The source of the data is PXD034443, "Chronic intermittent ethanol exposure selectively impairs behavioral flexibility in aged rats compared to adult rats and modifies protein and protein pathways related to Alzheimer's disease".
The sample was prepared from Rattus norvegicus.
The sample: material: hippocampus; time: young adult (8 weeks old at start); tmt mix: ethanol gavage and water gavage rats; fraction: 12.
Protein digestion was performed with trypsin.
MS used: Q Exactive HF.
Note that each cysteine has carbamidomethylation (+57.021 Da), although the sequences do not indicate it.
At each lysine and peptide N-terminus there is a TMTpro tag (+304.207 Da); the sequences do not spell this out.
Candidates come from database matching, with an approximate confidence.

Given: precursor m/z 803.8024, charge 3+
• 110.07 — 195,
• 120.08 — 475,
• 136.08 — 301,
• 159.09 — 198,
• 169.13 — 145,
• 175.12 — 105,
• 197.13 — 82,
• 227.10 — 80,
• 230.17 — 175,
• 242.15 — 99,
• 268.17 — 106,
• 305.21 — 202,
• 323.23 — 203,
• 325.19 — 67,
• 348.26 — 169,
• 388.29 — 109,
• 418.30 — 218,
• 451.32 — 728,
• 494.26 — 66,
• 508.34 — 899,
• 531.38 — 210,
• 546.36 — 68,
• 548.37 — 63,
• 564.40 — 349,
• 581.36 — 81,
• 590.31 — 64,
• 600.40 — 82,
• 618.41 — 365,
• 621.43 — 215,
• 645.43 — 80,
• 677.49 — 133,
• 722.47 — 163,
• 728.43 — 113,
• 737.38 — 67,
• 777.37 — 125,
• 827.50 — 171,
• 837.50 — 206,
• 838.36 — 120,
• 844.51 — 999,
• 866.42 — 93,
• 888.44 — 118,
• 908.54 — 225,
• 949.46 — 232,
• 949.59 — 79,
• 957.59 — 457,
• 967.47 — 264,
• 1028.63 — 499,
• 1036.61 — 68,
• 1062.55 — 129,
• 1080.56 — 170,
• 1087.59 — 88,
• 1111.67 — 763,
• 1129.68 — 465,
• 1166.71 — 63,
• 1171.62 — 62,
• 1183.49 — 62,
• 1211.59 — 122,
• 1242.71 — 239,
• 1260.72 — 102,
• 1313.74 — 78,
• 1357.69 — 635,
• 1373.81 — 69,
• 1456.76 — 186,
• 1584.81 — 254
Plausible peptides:
1. LISPELATMIQADTLGK (prob. 0.99)
Mods: only the fixed ones
Elemental formula: C95[13C]14H187N21[15N]4O32S
Monoisotopic mass: 2408.3846 Da
Error: +0.3 ppm
Intensity explained: 53%
Backbone bonds with an ion: 15 of 16
Protein: Microtubule-actin crosslinking factor 1 (Macf1, M9MMM9)
Residues: 2771-2787
Neutral mass: 2408.385 Da
Peak annotations: 227.10 internal-PE, 242.15 internal-IQ, 305.21 tag ion, 418.30 b1, 451.32 y1, 508.34 y2, 531.38 b2, 600.40 b3-H2O, 618.41 b3, 621.43 y3, 722.47 y4, 837.50 y5, 844.51 b5, 908.54 y6, 957.59 b6, 1028.63 b7, 1111.67 b8-H2O, 1129.68 b8, 1242.71 b9-H2O, 1260.72 b9, 1373.81 b10